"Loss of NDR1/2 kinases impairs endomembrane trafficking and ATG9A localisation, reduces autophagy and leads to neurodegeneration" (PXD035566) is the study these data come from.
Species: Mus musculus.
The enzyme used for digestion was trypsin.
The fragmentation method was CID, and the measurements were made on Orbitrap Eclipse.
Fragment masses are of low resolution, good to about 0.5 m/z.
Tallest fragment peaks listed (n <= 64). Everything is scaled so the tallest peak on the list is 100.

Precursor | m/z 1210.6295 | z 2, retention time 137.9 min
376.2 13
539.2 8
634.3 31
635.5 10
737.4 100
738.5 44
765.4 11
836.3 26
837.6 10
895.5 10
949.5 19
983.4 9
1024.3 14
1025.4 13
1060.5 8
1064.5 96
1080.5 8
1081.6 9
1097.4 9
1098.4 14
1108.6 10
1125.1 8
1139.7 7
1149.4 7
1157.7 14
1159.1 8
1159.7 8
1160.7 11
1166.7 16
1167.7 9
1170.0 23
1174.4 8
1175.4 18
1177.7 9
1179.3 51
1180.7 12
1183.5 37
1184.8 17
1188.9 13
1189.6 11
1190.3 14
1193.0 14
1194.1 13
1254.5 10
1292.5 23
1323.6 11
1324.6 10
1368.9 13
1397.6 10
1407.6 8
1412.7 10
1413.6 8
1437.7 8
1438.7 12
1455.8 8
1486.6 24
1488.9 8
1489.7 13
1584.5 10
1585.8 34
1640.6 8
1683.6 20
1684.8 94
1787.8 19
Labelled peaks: y1 = 376.2; y2 = 539.2; b4 = 634.3; b4 iso1 = 635.5; y4 = 737.4; y4 iso1 = 738.5; y5 = 836.3; b6 = 895.5; y6 = 983.4; b7 = 1024.3; y16++ = 1060.5; b8 = 1081.6; y7 = 1097.4; b10 = 1323.6; b10 iso1 = 1324.6; b11 = 1437.7; b12 = 1584.5; b13 = 1683.6
Likeliest peptide: (tmt)-AFADFNEGEINFVPTYK(tmt) (near certain, 99%)
Modified residues: a TMT 6/10/11-plex tag on the N-terminus and a TMT 6/10/11-plex tag on K17 | Matched intensity: 30% | Bonds covered: 11 of 16 | From protein: Inositol polyphosphate 5-phosphatase OCRL (Ocrl, Q6NVF0) | Protein positions: 461-477 | Protein's organism: Mus musculus | Precursor neutral mass: 2419.244 Da | Order not shown by the fragments: F2-D4, F5-N6, E9-I10, P14-T15